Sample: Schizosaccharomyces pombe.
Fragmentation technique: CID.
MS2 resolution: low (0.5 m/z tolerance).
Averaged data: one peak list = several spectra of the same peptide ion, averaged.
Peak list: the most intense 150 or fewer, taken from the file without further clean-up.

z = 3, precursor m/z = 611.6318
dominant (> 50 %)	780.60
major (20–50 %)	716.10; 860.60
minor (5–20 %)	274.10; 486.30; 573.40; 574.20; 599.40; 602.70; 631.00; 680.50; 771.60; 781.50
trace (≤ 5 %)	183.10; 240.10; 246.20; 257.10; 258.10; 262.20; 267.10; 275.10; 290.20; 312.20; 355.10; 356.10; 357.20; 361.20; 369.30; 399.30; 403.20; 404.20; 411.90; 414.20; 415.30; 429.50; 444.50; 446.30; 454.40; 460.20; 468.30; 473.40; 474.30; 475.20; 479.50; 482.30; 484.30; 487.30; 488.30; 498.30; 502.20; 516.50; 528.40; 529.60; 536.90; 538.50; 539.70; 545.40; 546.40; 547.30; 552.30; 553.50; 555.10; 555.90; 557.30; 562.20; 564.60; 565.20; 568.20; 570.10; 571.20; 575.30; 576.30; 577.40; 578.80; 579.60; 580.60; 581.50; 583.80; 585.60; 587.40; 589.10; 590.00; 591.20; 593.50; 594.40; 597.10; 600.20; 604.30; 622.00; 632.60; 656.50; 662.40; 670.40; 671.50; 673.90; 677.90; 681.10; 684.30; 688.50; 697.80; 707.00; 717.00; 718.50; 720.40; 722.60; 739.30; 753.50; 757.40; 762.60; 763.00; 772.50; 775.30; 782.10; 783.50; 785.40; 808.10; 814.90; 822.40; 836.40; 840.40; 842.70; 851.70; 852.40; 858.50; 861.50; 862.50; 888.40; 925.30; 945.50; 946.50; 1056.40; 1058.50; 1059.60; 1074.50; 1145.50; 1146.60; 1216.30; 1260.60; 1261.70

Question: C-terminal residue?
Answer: That is arginine (R).

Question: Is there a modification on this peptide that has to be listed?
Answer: Yes. Modification list: carbamidomethylation on C2.

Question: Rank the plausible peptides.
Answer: IC(+57.02)EAVDSISSTAISHSR
ID confidence: 99%

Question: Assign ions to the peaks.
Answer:
  486.30 y4
  599.40 y5
  771.60 y7
  945.50 y9
  631.00 y12++
  680.50 y13++
  716.10 y14++
  780.60 y15++
  860.60 y16++
  574.20 y16+++
  274.10 b2
  403.20 b3
  404.20 b3 M+1
  487.30 y4 M+1
  772.50 y7 M+1
  946.50 y9 M+1